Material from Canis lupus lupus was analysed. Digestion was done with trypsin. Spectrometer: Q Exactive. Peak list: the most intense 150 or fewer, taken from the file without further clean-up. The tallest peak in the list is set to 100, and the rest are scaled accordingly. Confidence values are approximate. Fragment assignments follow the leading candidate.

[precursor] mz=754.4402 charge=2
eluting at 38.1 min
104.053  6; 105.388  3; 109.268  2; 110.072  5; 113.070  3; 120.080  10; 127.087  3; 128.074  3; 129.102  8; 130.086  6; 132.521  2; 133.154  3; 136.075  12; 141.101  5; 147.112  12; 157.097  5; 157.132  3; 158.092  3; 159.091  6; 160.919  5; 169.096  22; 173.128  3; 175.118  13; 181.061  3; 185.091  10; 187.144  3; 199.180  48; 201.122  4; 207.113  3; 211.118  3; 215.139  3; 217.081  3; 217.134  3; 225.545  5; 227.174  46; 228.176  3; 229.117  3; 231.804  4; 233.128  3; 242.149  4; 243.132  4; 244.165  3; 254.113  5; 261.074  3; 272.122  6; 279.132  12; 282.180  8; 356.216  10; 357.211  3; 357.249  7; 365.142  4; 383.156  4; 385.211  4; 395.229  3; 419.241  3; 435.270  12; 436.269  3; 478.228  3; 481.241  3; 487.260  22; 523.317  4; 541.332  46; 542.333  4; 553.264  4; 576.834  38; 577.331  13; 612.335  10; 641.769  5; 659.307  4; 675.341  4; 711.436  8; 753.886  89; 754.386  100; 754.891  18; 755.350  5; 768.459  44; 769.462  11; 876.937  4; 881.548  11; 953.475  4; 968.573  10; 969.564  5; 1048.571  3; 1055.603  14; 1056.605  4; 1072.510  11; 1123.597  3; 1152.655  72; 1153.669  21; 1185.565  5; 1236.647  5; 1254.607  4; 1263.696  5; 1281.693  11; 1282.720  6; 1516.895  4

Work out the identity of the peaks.
y1 +K = 147.112 | y3 +PI = 357.249 | y5 +PS = 541.332 | y7 +GI = 711.436 | y8 +G = 768.459 | y9 +L = 881.548 | y10 +S = 968.573 | y11 +S = 1055.603 | y12 +P = 1152.655 | y12²⁺ = 576.834 | y13 +E = 1281.693 | b2 +LL = 227.174 | b3 +E = 356.216 | y1-H2O = 129.102 | y1-NH3 = 130.086 | y5-H2O = 523.317 | y13-H2O = 1263.696 | a2 = 199.180 | int. PS-CO = 157.097 | int. SL-CO = 173.128 | int. PS = 185.091 | int. SL = 201.122 | int. LE-CO = 215.139 | int. LE = 243.132 | int. PSS-H2O = 254.113 | int. PSS = 272.122 | int. IPSP = 395.229 | b2+i = 228.176 | y5+i = 542.333 | y12²⁺+i = 577.331 | y8+i = 769.462 | y11+i = 1056.605 | y12+i = 1153.669

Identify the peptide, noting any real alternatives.
#1 LLEPSSLGGIPSPIK, firm

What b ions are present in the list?
b2 and b3.